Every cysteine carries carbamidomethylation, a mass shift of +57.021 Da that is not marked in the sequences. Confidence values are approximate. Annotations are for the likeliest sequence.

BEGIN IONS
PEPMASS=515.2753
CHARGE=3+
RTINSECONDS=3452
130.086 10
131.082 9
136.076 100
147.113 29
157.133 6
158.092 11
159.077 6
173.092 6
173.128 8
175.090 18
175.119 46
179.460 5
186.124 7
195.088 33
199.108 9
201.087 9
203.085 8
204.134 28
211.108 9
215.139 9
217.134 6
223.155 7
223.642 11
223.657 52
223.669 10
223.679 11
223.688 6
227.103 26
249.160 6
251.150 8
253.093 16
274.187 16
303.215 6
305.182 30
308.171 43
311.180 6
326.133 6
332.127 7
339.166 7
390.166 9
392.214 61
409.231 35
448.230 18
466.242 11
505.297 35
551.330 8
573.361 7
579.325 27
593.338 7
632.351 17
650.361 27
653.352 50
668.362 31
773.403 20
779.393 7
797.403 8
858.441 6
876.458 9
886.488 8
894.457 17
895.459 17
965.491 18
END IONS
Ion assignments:
m/z 147.113: y1
m/z 204.134: y2
m/z 305.182: y3
m/z 392.214: y4
m/z 505.297: y5
m/z 668.362: y6
m/z 797.403: y7
m/z 894.457: y8
m/z 965.491: y9
m/z 159.077: b2
m/z 466.242: b5
m/z 579.325: b6
m/z 650.361: b7
m/z 876.458: b9
m/z 130.086: y1-NH3
m/z 186.124: y2-H2O
m/z 779.393: y7-H2O
m/z 448.230: b5-H2O
m/z 632.351: b7-H2O
m/z 858.441: b9-H2O
m/z 131.082: a2
m/z 551.330: a6
m/z 195.088: int(GH)
m/z 199.108: int(PE-CO)
m/z 215.139: int(TI)
m/z 223.155: int(HI-CO)
m/z 227.103: int(PE)
m/z 251.150: int(HI)
m/z 308.171: int(IGH)
m/z 390.166: int(PEY)
m/z 136.076: Imm-Y
m/z 895.459: y8 iso1
Sequences that fit: {"GTIGHIAPEYLSTGK": 0.99}
Modifications: none; Formula: C69H110N18O22; Explained intensity: 62%; Cleavages seen: 11 of 14; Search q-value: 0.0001; Order not shown by the fragments: G1-T2, I3-H5

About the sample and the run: Taxon: Cajanus cajan. Conditions of this sample: material: leaf. The digestion used trypsin. The data come from Q Exactive HF.